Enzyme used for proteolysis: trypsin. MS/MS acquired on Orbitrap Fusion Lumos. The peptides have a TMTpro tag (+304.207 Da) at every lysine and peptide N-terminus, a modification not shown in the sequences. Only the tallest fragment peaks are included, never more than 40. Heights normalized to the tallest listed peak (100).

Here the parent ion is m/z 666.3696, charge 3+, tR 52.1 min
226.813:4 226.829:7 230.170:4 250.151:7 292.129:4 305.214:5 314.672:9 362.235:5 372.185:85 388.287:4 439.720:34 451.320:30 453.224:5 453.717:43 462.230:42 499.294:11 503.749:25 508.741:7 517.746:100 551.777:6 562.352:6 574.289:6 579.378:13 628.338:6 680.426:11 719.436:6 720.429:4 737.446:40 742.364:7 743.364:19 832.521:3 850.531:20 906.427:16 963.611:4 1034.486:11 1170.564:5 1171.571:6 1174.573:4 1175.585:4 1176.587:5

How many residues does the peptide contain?
It has 12 residues.

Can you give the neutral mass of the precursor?
A neutral mass of 1996.087 Da follows from (m/z − 1.00728) × 3.

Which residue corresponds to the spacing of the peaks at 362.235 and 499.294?
For a gap of 137.059, the match is histidine (H), with residue mass 137.059.

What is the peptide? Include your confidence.
GHEDYQIIGTQK (confidence 0.99)

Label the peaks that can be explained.
517.746 is b6++, 372.185 is b4++, 453.717 is b5++, 737.446 is y4, 451.320 is y1, 850.531 is y5, 743.364 is b4, 906.427 is b5, 579.378 is y2, 499.294 is b2, 1034.486 is b6, 680.426 is y3, 314.672 is b3++, 250.151 is b2++, 508.741 is b6-H2O++, 562.352 is y2-NH3, 719.436 is y4-H2O, 574.289 is b7++, 628.338 is b3, 305.214 is tag ion, 362.235 is b1, 292.129 is internal-YQ, 963.611 is y6, 832.521 is y5-H2O

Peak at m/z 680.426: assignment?
Identity of m/z 680.426: y3 - the last 3 residues (TQK), charge 1+.

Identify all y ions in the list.
y1, y2, y3, y4, y5 and y6.

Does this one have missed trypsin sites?
The peptide contains none.

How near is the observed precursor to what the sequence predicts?
Since the calculated m/z is 666.3698, the error works out to -0.3 ppm.